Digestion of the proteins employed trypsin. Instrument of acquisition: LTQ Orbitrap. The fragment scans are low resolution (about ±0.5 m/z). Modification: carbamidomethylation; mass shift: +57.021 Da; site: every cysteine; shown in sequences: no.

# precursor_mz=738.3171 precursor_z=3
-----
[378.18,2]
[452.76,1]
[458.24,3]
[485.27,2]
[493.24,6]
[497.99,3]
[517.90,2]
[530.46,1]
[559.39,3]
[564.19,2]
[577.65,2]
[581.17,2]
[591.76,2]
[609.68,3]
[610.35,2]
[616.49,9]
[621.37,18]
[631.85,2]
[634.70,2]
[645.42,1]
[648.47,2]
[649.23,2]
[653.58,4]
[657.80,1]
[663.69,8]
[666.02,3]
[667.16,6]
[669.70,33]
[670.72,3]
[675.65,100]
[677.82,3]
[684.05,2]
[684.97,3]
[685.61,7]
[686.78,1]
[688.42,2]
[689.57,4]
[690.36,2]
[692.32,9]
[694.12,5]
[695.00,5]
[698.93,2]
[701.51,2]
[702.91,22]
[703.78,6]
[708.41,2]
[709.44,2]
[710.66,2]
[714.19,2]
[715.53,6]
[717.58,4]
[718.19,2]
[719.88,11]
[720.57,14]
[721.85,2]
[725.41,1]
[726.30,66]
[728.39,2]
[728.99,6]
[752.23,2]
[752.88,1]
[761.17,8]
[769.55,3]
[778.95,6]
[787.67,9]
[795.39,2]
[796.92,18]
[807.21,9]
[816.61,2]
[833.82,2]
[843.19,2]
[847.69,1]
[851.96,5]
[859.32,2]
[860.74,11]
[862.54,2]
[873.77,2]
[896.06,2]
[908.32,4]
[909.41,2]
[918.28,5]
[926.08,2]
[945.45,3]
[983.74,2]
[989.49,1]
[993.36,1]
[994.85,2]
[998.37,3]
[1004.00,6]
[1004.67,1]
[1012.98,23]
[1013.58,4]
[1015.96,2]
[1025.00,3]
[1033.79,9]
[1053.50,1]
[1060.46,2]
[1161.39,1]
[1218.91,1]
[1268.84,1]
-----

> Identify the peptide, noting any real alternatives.
1. STPETSDKVDTGSTDAGADCAK [high, 99%]

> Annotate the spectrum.
y3 = 378.18 | y4 = 493.24 | y5 = 564.19 | y6 = 621.37 | y20-H2O+++ = 669.70 | y20+++ or y14-H2O++ = 675.65 | y7 = 692.32 | b16++ or y16-H2O++ = 796.92 | y8 = 807.21 | b18++ = 860.74 | y9 = 908.32 | y9 iso1 = 909.41 | b9 = 945.45 | y20++ = 1012.98 | b21++ = 1033.79

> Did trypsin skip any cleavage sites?
1; cleavage was missed after K8.